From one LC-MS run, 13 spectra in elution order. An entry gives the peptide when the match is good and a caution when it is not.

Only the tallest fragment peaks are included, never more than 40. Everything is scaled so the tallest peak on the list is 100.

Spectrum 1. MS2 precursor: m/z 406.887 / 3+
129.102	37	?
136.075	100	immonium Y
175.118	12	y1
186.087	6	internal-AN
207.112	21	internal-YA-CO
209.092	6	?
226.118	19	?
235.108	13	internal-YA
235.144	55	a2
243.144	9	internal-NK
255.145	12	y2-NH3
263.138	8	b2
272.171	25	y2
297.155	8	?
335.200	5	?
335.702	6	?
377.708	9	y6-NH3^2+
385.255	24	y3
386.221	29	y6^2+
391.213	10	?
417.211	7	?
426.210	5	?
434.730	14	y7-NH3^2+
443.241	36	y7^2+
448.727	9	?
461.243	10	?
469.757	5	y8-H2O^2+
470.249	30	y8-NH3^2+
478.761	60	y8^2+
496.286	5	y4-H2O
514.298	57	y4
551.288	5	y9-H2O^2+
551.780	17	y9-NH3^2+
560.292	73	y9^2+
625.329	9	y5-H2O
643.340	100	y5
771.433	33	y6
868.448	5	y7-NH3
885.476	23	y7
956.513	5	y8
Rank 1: VYANKEELPR
Estimated confidence: 0.99
Mods: none
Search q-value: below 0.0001
Species: [Clostridium] asparagiforme

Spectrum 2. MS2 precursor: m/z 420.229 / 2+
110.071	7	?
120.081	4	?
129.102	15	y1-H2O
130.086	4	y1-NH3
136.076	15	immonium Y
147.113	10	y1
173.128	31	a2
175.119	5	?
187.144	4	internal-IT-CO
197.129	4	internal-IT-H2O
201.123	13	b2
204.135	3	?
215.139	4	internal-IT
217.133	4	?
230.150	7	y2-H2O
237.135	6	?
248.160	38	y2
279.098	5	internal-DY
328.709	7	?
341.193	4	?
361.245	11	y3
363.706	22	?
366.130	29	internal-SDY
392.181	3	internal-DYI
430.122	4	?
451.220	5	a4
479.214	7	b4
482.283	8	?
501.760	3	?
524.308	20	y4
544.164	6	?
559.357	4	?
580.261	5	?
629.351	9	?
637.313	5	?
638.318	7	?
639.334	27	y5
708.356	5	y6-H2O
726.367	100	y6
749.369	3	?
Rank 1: ISDYITK
Estimated confidence: 0.99
Mods: none
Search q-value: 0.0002

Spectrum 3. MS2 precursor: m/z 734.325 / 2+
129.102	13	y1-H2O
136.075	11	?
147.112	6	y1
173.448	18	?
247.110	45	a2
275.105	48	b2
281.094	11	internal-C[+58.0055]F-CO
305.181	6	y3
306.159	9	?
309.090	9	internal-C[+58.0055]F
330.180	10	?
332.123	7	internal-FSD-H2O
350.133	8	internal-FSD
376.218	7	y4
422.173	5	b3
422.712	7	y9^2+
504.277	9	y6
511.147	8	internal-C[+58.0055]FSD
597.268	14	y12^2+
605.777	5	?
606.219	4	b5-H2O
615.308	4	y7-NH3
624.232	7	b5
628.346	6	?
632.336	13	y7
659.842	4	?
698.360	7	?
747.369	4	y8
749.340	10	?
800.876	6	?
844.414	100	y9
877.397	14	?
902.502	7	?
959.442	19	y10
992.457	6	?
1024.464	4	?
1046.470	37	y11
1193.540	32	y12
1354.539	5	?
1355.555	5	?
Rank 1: IC[+58.0055]FSDPDQGAASAK
Estimated confidence: 0.90

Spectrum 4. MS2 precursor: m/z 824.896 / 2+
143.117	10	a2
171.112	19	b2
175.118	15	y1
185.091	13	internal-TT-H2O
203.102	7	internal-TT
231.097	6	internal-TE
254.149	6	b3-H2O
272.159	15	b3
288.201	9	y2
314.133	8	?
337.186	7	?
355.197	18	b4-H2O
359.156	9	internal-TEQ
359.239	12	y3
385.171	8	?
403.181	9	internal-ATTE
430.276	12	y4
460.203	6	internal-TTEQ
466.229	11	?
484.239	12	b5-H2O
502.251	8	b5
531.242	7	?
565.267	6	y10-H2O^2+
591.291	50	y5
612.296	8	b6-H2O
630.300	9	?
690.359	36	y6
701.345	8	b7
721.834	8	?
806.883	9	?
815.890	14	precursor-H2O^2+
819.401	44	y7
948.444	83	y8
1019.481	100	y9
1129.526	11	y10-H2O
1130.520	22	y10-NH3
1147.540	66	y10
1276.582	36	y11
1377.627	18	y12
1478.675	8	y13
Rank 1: VATTEQAEEVC[+58.0055]AAIR
Estimated confidence: 0.90

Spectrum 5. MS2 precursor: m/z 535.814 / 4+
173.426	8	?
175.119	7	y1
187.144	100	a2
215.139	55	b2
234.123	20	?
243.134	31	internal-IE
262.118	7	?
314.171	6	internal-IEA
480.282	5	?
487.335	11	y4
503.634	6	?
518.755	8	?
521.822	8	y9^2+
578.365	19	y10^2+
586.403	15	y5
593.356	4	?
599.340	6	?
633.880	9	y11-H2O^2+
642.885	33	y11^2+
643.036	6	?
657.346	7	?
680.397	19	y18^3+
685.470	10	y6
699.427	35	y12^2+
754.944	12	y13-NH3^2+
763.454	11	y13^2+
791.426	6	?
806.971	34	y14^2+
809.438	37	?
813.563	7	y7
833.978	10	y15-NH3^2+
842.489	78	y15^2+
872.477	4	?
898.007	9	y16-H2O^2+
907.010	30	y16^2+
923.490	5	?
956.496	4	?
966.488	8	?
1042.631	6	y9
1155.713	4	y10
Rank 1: TIIEASQLELNDKVVAIKR
Estimated confidence: 0.99
Mods: none
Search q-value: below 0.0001
Species: [Clostridium] asparagiforme

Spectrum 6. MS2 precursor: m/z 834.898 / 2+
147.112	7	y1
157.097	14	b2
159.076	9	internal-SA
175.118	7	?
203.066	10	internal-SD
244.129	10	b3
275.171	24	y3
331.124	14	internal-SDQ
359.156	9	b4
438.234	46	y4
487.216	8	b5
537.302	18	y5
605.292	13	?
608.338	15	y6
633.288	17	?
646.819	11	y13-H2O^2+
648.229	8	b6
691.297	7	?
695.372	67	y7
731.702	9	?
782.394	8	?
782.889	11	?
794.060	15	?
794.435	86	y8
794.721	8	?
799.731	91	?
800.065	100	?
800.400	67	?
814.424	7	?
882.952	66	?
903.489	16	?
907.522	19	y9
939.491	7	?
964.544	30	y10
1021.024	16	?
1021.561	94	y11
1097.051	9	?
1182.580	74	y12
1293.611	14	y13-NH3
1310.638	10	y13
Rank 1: GVSDQC[+58.0055]GGIVSAVYGAK
Estimated confidence: 0.90

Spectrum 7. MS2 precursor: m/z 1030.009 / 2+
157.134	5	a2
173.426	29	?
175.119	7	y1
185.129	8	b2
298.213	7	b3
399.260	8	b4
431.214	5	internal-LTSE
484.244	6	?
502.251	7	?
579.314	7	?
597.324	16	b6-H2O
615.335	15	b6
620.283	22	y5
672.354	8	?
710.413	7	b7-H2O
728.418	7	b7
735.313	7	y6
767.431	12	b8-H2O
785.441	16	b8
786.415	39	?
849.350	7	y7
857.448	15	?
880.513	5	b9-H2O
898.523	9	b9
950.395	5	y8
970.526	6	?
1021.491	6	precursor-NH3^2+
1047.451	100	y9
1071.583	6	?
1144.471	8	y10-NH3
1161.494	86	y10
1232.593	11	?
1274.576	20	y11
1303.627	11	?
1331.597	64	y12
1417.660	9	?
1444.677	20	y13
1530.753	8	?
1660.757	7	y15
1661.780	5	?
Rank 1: AILTSELGINPTNDGNC[+58.0055]IR
Estimated confidence: 0.90

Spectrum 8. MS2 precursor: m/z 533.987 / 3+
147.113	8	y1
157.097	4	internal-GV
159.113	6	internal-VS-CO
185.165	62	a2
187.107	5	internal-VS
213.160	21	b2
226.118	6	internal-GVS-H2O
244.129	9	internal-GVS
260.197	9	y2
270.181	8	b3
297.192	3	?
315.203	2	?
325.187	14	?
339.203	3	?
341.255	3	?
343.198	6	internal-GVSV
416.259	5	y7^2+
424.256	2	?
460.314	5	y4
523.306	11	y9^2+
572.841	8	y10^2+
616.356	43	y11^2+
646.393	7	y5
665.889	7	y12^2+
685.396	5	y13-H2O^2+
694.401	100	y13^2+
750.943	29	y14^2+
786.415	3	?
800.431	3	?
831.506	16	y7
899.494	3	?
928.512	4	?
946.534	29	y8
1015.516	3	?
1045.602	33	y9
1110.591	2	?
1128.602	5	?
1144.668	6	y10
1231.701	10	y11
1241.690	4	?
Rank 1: VLGVSVVDGKWSIIK
Estimated confidence: 0.99
Mods: none
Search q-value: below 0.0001
Species: Enterocloster citroniae

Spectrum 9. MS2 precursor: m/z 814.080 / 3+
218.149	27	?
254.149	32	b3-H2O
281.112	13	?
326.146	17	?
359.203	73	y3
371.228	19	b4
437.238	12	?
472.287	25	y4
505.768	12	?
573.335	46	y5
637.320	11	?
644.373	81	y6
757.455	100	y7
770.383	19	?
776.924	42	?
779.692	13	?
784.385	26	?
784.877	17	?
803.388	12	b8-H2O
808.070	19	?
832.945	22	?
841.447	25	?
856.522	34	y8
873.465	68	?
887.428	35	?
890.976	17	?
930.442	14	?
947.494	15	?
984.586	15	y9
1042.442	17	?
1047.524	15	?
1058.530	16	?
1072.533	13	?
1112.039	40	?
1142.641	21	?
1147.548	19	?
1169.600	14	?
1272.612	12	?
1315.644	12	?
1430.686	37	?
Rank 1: ASIVEGTYYDQAGTQVIATIPSR
Estimated confidence: 0.90
Mods: none
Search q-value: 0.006
Species: Enterocloster hominis

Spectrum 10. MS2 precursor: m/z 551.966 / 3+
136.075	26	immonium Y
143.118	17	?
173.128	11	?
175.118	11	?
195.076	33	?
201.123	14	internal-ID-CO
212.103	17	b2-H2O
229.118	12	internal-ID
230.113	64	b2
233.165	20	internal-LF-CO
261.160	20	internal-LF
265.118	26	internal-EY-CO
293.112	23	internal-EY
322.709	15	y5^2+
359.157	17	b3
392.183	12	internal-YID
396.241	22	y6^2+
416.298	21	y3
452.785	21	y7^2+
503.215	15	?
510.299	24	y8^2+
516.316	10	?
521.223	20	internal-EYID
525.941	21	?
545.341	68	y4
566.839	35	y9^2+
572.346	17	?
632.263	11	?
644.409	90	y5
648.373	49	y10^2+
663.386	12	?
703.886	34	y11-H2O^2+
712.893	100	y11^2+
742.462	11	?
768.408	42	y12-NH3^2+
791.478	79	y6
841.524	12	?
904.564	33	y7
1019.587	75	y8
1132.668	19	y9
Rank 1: TQEYIDLFVELRK
Estimated confidence: 0.99
Mods: none
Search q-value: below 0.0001

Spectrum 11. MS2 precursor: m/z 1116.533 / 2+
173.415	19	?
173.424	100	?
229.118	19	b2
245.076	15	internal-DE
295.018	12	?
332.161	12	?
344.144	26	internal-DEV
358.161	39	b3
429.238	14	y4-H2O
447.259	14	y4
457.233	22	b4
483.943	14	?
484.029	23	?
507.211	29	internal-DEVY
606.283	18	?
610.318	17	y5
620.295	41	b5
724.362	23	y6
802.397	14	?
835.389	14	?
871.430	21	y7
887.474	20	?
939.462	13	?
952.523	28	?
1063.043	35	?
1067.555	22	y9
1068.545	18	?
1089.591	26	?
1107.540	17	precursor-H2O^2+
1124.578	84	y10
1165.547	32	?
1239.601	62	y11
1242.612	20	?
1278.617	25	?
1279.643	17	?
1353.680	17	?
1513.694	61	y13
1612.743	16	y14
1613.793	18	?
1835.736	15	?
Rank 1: IDEVYVC[+58.0055]LDGPVFNYTQAK
Estimated confidence: 0.90

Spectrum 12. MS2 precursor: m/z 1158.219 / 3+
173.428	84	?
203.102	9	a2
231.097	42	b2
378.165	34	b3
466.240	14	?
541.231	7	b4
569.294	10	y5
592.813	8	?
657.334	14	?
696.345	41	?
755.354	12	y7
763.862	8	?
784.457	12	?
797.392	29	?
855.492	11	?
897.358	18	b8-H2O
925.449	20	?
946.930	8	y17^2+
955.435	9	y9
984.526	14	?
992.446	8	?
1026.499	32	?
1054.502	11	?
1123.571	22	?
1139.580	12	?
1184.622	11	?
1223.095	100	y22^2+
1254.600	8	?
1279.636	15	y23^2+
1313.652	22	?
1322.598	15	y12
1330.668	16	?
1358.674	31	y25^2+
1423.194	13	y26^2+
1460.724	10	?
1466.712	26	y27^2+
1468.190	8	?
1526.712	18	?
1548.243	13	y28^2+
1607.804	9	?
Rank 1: TEFYSEGTIPLQTLRADIDYGFAEADTTYGK
Estimated confidence: 0.90
Mods: none
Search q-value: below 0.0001

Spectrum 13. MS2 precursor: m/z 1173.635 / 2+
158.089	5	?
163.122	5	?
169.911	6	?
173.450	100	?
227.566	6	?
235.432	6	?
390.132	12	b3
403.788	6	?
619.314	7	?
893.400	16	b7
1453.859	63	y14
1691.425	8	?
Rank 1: LC[+58.0055]DIYNIPLATNLASAELLIK
Estimated confidence: 0.60

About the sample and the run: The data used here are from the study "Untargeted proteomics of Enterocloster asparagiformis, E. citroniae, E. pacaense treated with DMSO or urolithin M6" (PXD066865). Protein digestion was performed with trypsin. Recorded on Orbitrap Fusion.